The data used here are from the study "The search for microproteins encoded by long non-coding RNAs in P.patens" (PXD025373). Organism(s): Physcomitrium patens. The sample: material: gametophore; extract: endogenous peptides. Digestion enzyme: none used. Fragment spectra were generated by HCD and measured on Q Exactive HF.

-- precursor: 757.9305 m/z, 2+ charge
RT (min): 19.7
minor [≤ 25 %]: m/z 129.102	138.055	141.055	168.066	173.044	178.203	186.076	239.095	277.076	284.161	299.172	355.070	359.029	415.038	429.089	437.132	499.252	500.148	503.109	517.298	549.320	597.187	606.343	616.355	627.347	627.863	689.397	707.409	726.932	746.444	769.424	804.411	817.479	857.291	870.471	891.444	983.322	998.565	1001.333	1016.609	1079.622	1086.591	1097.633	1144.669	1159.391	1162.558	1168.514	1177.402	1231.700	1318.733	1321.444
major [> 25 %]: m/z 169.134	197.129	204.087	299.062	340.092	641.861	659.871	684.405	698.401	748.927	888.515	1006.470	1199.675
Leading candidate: PVSSGAKAATKVGGALT
Assignment confidence: 99%
PTMs: none; Chemical formula: C65H115N19O22; Backbone bonds with an ion: 13 of 16; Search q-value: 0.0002; Protein: DM2 domain-containing protein (LOC112292890, A9SIN3); Residues the ladder does not order: P1-V2, G5-A6
Assigned peaks:
169.13 a2
197.13 b2
284.16 b3
299.17 internal-GGAL
499.25 b6
517.30 y6
549.32 b12++
606.34 b14++
616.36 y14++
627.35 b7
641.86 b15++
659.87 y15++
689.40 b16-H2O++
698.40 b16++
746.44 y8
748.93 parent-H2O++
769.42 b9
817.48 y9
870.47 b10
888.52 y10
998.57 b11
1016.61 y11
1079.62 b12-H2O
1097.63 b12
1144.67 y13
1231.70 y14
1318.73 y15